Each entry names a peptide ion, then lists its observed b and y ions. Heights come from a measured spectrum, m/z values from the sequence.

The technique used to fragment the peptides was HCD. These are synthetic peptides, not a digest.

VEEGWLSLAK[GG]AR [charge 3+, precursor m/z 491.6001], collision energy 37
```text
175.119|16.0 = y1
229.118|20.0 = b2
246.156|16.0 = y2
280.169|2.0 = y4^2
336.711|2.0 = y5^2
358.161|3.0 = b3
415.182|4.0 = b4
488.294|34.0 = y3
559.331|100.0 = y4
601.262|6.0 = b5
672.415|40.0 = y5
714.346|2.0 = b6
759.447|79.0 = y6
872.531|23.0 = y7
1058.611|1.0 = y8
1115.632|3.0 = y9
```

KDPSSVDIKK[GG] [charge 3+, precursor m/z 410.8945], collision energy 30
```text
244.129|37.7 = b2
251.671|4.7 = y3^2
261.156|14.1 = y1
341.182|3.5 = b3
389.251|28.2 = y2
428.214|15.3 = b4
494.277|4.7 = y8^2
502.335|12.9 = y3
515.246|100.0 = b5
614.314|11.8 = b6
617.362|32.9 = y4
716.430|3.5 = y5
729.341|34.1 = b7
803.462|4.7 = y6
842.425|8.2 = b8
890.494|8.2 = y7
970.520|4.7 = b9
```

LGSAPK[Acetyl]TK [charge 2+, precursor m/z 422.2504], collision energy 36
```text
147.113|57.0 = y1
171.113|35.0 = b2
248.160|7.0 = y2
258.145|34.0 = b3
418.266|20.0 = y3
515.319|100.0 = y4
586.356|7.0 = y5
673.388|15.0 = y6
730.409|41.0 = y7
```

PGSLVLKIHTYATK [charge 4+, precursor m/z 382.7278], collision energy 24
```text
147.113|29.5 = y1
155.081|13.1 = b2
241.634|4.9 = y4^2
242.114|31.2 = b3
248.160|22.9 = y2
292.158|22.9 = y5^2
315.868|16.4 = b9^3
319.198|60.6 = y3
321.187|3.3 = y8^3
349.550|14.8 = b10^3
355.198|100.0 = b4
358.882|14.8 = y9^3
360.687|13.1 = y6^2
391.905|1.6 = y10^3
403.905|6.6 = b11^3
404.768|1.6 = b8^2
417.229|19.7 = y7^2
427.584|11.5 = b12^3
429.599|11.5 = y11^3
454.266|62.3 = b5
458.610|9.8 = y12^3
461.266|14.8 = b13^3
473.298|39.4 = b9^2
477.617|45.9 = y13^3
481.277|63.9 = y8^2
482.261|49.2 = y4
523.821|13.1 = b10^2
537.819|95.1 = y9^2
567.350|8.2 = b6
583.309|31.2 = y5
587.353|39.4 = y10^2
605.353|3.3 = b11^2
640.872|11.5 = b12^2
643.895|13.1 = y11^2
720.367|21.3 = y6
833.452|22.9 = y7
961.547|1.6 = y8
```

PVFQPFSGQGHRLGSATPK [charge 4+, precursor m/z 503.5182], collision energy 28
```text
147.113|4.0 = y1
197.128|17.0 = b2
244.166|24.0 = y2
344.197|6.0 = b3
403.555|2.0 = y12^3
432.565|8.0 = y13^3
472.255|58.0 = b4
481.588|2.0 = y14^3
483.778|3.0 = y9^2
503.282|23.0 = y5
503.597|27.0 = b14^3
512.288|14.0 = y10^2
513.939|17.0 = y15^3
560.304|1.0 = y6
569.308|14.0 = b5
576.318|8.0 = y11^2
604.828|29.0 = y12^2
648.344|100.0 = y13^2
716.377|3.0 = b6
721.879|13.0 = y14^2
770.405|34.0 = y15^2
834.434|1.0 = y16^2
```

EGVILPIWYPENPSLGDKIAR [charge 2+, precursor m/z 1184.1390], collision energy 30
```text
175.119|4.0 = y1
187.071|12.0 = b2
246.156|3.0 = y2
286.140|57.0 = b3
359.240|3.0 = y3
399.224|44.0 = b4
487.335|26.0 = y4
512.308|14.0 = b5
609.361|10.0 = b6
648.849|12.0 = y12^2
659.383|5.0 = y6
722.445|4.0 = b7
730.381|7.0 = y13^2
772.468|1.0 = y7
823.420|7.0 = y14^2
908.524|5.0 = b8
928.489|28.0 = y16^2
956.552|20.0 = y9
985.031|7.0 = y17^2
1070.595|11.0 = y10
1071.587|12.0 = b9
1199.638|3.0 = y11
1296.691|100.0 = y12
1297.683|54.0 = b11
1459.754|30.0 = y13
1645.833|15.0 = y14
1758.917|3.0 = y15
1855.970|26.0 = y16
1969.054|1.0 = y17
```

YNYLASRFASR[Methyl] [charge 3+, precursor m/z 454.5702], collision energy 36
```text
189.135|39.0 = y1
276.167|4.0 = y2
278.114|27.0 = b2
347.204|4.0 = y3
369.206|11.0 = y6^2
404.725|51.0 = y7^2
461.267|60.0 = y8^2
494.272|22.0 = y4
542.799|100.0 = y9^2
599.820|66.0 = y10^2
```